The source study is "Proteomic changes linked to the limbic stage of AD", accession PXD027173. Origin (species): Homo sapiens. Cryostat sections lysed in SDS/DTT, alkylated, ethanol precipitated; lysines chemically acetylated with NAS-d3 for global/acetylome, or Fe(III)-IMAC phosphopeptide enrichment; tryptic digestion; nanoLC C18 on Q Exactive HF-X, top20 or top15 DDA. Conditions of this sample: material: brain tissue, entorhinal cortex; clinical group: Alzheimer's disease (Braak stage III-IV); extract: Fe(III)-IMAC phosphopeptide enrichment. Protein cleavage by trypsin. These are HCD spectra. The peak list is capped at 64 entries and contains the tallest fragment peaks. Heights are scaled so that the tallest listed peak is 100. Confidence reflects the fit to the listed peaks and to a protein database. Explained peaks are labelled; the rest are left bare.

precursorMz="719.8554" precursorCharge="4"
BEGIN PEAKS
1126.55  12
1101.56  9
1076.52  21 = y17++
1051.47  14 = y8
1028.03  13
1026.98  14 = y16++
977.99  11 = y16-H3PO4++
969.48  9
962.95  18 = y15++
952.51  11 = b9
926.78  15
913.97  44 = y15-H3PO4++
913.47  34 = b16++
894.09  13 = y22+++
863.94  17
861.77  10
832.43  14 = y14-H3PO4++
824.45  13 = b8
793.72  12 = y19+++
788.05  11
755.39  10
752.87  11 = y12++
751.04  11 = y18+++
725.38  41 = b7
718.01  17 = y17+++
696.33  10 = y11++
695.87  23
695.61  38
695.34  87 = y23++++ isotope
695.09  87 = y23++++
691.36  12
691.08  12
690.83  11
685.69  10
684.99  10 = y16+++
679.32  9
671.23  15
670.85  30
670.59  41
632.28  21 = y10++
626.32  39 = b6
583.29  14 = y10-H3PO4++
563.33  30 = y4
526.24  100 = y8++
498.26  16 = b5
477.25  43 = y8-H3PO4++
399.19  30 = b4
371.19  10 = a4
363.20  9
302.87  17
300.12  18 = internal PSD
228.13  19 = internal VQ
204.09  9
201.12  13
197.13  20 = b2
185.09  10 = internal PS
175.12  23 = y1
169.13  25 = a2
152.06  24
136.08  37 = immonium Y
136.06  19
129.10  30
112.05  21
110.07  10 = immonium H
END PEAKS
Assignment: VPSDVQVVQYQELKPDPSHS[+79.9663]PYKR (medium); or VPSDVQVVQYQELKPDPS[+79.9663]HSPYKR (very low)
The doubt is over which residue is modified.
Protein: Multiple C2 and transmembrane domain-containing protein 1 (MCTP1, Q6DN14) | Residues: 970-993 | Organism: Homo sapiens